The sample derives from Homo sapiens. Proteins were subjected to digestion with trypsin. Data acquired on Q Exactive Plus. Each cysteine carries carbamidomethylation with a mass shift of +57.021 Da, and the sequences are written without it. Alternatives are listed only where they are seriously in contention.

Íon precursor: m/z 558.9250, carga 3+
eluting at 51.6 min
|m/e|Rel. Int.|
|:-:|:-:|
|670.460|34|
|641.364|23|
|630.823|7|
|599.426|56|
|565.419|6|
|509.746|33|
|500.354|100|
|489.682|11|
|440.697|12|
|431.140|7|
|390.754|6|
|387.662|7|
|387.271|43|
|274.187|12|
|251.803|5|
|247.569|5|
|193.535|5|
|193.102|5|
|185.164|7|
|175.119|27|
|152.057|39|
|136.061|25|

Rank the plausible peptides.
S(ph)QS(ph)REEQAVLLVR
Reliability: very strong, 99%
Other candidates: n/a

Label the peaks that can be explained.
y1+ at 175.119; y2+ at 274.187; y3+ at 387.271; y4+ at 500.354; y5+ at 599.426; y6+ at 670.460; y11-H3PO4++ at 641.364; b8-H3PO4++ at 489.682

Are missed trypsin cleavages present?
1: after R4.

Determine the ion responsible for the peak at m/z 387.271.
The signal at m/z 387.271 is annotated y3+: the last 3 residues (LVR), charge 1+.

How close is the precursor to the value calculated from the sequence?
Computed m/z 558.9252, giving -0.4 ppm error.